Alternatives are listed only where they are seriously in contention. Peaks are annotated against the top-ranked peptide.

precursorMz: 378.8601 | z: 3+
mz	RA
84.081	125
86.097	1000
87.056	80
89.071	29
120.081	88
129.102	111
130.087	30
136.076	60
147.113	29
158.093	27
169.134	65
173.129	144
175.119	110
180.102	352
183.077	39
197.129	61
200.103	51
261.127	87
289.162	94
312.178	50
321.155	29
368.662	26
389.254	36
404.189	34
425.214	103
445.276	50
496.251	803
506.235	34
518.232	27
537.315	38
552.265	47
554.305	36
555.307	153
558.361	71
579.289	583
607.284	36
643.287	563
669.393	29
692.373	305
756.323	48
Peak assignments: y1 +R = 175.119 | y2 +N = 289.162 | y3 +D = 404.189 | y4 +N = 518.232 | b3 +KLF = 389.254 | y1-NH3 = 158.093 | imm(K-NH3) = 84.081 | imm(L/I) = 86.097 | imm(N) = 87.056 | imm(F) = 120.081
ID: KLFGGNNDNR (prob. 99%)
Elemental formula: C47H75N17O16; Matched intensity: 29%; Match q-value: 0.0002; Protein match: SpaA-like prealbumin fold domain-containing protein (NVIE_030270, A0A060HLB2); Organism: Nitrososphaera viennensis; Order taken from the database: K1-F3, G4-N6

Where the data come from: Taxon: Nitrososphaera viennensis EN76. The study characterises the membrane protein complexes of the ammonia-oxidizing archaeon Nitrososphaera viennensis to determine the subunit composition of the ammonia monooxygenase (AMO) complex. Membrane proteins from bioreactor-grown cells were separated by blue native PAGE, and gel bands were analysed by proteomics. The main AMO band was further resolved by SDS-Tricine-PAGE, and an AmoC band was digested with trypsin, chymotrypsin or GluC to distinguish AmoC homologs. Protease: trypsin. The mass spectrometer used for acquisition was Q Exactive HF. Multiply charged fragments may be listed at their singly charged m/z, since the data were charge-deconvoluted.